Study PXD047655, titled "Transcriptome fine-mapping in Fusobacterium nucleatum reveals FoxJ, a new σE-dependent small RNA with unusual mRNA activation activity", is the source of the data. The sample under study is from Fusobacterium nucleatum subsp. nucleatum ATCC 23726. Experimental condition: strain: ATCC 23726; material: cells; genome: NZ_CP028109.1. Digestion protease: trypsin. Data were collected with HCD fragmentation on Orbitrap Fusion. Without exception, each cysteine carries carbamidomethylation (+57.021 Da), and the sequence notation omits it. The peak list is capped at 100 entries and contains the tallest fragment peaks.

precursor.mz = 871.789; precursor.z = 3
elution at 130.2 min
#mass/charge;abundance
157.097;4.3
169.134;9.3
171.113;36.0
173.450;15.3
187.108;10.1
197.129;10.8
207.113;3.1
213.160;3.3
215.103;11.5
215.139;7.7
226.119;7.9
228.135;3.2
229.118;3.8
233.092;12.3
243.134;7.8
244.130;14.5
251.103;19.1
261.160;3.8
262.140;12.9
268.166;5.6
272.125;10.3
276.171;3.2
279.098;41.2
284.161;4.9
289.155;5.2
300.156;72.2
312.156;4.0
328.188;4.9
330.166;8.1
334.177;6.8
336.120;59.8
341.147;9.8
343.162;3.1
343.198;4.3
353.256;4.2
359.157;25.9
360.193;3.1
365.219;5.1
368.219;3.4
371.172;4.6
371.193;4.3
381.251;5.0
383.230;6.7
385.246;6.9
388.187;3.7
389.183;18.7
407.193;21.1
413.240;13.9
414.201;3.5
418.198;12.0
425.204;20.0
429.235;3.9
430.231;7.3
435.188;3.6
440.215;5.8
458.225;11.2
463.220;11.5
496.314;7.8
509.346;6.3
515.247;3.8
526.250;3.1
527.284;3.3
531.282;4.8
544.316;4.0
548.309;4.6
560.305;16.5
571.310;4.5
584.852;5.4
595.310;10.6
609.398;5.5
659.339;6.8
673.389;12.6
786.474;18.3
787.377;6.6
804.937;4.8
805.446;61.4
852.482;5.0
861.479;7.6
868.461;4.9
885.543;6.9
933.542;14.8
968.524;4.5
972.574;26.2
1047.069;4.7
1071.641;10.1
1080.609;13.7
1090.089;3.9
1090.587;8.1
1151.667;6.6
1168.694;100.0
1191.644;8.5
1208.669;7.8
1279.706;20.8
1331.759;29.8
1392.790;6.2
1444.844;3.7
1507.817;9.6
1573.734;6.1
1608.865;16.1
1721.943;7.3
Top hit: YDGVSGVDVLTDLAQFKPLGIYDK
Posterior probability: 99%
Modifications: none
Chemical formula: C120H185N27O38
Theoretical neutral mass: 2612.3374 Da
Share of listed intensity explained: 49%
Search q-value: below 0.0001
Protein: Outer membrane protein transport protein, Ompp1/FadL/TodX family (HMPREF0397_0080, D5RA45)
Measured neutral mass: 2612.345 Da
Residues whose order the peaks leave open: Y1-D2, S5-V7, D8-V9, P18-L19, G20-I21, D23-K24
Peak assignments: 300.156 [int DLA], 805.446 [y7], 336.120 [b3], 279.098 [b2], 359.157 [int DGVS], 407.193 [y3-H2O], 1279.706 [y11], 425.204 [y3], 251.103 [a2], 1608.865 [y14], 933.542 [y8], 244.130 [y2-H2O], 1080.609 [y9], 262.140 [y2], 595.310 [y5], 272.125 [int DGV], 1507.817 [y13], 1191.644 [y10-NH3], 1090.587 [y20^2 13C], 330.166 [int LTD], 1208.669 [y10], 861.479 [y15^2], 1721.943 [y15], 334.177 [int GIY], 659.339 [int PLGIYD], 1392.790 [y12], 268.166 [int PLG], 289.155 [y5-H2O^2], 381.251 [int PLGI], 328.188 [int DVL], 804.937 [y14^2], 968.524 [y17^2], 343.198 [int VSGV], 371.193 [int GVDV], 312.156 [int LTD-H2O], 544.316 [int PLGIY], 1090.089 [y20^2], 429.235 [int DVLT], 435.188 [b4]